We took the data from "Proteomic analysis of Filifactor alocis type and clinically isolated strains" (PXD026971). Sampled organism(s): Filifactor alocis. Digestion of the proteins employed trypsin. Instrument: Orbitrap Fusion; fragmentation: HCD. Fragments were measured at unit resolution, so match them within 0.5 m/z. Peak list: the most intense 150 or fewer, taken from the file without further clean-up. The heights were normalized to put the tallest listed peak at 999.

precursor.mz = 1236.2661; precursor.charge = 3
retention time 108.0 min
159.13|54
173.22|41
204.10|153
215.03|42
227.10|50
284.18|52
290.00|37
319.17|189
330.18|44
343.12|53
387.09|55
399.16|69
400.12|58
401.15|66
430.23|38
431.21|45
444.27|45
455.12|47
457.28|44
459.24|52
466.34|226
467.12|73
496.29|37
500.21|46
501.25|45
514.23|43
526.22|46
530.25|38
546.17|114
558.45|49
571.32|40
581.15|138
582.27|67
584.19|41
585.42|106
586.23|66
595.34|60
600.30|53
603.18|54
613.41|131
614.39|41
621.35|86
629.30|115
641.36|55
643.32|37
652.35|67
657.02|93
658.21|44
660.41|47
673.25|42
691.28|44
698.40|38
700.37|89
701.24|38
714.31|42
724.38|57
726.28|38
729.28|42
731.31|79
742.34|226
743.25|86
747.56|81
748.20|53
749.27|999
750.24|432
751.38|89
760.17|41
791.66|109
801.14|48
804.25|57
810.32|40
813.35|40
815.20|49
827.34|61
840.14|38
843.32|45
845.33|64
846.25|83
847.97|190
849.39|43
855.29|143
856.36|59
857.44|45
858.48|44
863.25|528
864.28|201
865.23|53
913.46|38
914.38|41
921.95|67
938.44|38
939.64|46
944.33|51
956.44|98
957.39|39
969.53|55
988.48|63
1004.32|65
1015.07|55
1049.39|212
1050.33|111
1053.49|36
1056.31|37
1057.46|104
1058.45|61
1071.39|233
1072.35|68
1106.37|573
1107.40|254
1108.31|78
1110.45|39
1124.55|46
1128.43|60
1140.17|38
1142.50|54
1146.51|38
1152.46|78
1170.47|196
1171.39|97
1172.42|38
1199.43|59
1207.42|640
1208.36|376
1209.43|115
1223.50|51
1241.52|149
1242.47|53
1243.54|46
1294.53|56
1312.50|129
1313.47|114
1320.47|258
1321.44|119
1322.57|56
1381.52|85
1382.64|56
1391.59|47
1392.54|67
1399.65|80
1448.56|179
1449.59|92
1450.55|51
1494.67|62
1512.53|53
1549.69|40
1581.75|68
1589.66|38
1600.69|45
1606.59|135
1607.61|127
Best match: LLGDDVELTDVAASLSIEC(cam)VGTGAITGWNPADFDGK
Conf.: confident
Molecular formula: C161H252N40O58S
Calculated monoisotopic mass: 3705.7720 Da
Precursor error: +1.2 ppm
From protein: Copper amine oxidase domain protein (HMPREF0389_01225, D6GSY8)
Species: Filifactor alocis
Observed mass: 3705.776 Da
What each peak is: 204.10 = y2; 227.10 = b2; 284.18 = b3; 319.17 = y3; 399.16 = b4; 514.23 = b5; 581.15 = y5; 582.27 = y5 iso1; 621.35 = b12++; 700.37 = b14++; 742.34 = b7; 743.25 = b7 iso1; 749.27 = y7; 750.24 = y7 iso1; 846.25 = y8-NH3; 855.29 = b8; 856.36 = b8 iso1; 863.25 = y8; 864.28 = y8 iso1; 956.44 = b9; 957.39 = b9 iso1; 1049.39 = y9; 1050.33 = y9 iso1; 1071.39 = b10; 1072.35 = b10 iso1; 1106.37 = y10; 1107.40 = y10 iso1; 1152.46 = b11-H2O; 1170.47 = b11; 1171.39 = b11 iso1; 1207.42 = y11; 1208.36 = y11 iso1; 1223.50 = b12-H2O; 1241.52 = b12; 1242.47 = b12 iso1; 1294.53 = b13-H2O; 1312.50 = b13; 1313.47 = b13 iso1; 1320.47 = y12; 1321.44 = y12 iso1; 1381.52 = b14-H2O; 1382.64 = b14-H2O iso1; 1391.59 = y13; 1399.65 = b14; 1448.56 = y14; 1449.59 = y14 iso1; 1494.67 = b15-H2O; 1549.69 = y15; 1589.66 = y16-NH3; 1606.59 = y16; 1607.61 = y16 iso1